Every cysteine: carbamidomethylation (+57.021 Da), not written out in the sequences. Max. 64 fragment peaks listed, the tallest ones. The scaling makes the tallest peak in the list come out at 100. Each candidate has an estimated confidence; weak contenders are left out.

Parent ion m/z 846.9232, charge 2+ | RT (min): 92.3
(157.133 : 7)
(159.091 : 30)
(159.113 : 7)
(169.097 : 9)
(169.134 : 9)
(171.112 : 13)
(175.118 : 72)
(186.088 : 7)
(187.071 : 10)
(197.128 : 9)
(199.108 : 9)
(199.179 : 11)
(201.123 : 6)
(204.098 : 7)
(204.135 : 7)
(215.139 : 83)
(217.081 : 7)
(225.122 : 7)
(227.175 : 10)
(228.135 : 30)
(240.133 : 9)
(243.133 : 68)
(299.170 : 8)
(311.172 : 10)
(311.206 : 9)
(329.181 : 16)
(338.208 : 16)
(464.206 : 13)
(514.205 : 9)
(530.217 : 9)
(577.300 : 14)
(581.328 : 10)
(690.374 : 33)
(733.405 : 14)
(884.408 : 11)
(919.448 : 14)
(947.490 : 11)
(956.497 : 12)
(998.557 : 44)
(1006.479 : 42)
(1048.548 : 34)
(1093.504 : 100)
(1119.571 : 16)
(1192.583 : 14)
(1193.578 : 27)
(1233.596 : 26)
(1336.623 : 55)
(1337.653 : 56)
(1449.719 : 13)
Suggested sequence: INTMNATVDVSGFAPR
Chance of being right: 90%
Also possible: none found
Elemental formula: C72H117N21O24S
Precursor error: +1.0 ppm
Matched intensity: 19%
Bond coverage: 7 of 15
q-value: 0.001
Source protein: Adenylate/guanylate cyclase/hydrolase, alpha/beta fold family (SPO3024, Q5LP28)
Organism: Ruegeria pomeroyi
Observed mass: 1691.832 Da
Peak annotations: 175.118 (y1); 1048.548 (y10); 228.135 (b2); 1119.571 (y11); 329.181 (b3); 733.405 (y7); 947.490 (y9); 311.172 (b3-H2O)
Likely also present: EILGSVSSNDILSSDR (2+, m/z 846.43): 243.133 (b2); 464.206 (y4); 690.374 (y6); 919.448 (y8); 1006.479 (y9); 1093.504 (y10); 1192.583 (y11); 1336.623 (y13); 1449.719 (y14)

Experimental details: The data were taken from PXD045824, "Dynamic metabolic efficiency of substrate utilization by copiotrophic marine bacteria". Species in the dataset: Alteromonas macleodii and Ruegeria pomeroyi DSS-3. The sample: strain: DSS-3; material: cells; medium: acetate. Proteins were digested with trypsin. Instrument used: Orbitrap Fusion.